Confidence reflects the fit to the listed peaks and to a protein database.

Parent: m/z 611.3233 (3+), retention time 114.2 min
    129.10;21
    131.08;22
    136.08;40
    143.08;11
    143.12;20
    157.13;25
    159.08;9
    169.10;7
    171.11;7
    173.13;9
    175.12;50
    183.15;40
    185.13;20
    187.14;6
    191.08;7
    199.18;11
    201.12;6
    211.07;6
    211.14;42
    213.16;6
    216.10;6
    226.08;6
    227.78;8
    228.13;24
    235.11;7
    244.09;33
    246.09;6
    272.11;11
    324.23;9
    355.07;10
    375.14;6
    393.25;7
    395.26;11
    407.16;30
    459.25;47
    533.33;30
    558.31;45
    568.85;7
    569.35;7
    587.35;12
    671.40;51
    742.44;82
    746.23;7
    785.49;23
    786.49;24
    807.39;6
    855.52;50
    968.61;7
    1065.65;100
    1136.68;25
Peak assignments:
mz,ion
131.08,a2
136.08,immonium Y
157.13,int(LA-CO)
159.08,b2
169.10,int(AP)
175.12,y1
183.15,int(PL-CO)
185.13,int(LA)
211.14,int(PL)
213.16,int(LV)
216.10,int(NE-CO)
226.08,int(NE-H2O)
235.11,int(YA)
244.09,int(NE)
246.09,int(MN)
272.11,b3-H2O
324.23,int(PLL)
375.14,int(MNE)
395.26,int(APLL)
407.16,int(NEY)
459.25,y3
533.33,y9^2
558.31,y4
568.85,y10^2
569.35,y10^2 13C
671.40,y5
742.44,y6
855.52,y7
968.61,y8
1065.65,y9
1136.68,y10
Interpretation: ASMNEYAPLLALVFHR [near certain]
Modified residues: none
Mass error: +1.6 ppm
Bond coverage: 10 of 15
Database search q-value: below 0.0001
From protein: Beta-lactamase (MXAN_2321, Q1D9Y2)
Protein's organism: Myxococcus xanthus
Residues whose order the peaks leave open: A1-S2, M3-Y6, F14-H15

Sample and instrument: Source species: Myxococcus xanthus DK 1622. Sample conditions: strain: DK1622 derivative. Protease used: trypsin. Spectra from Q Exactive.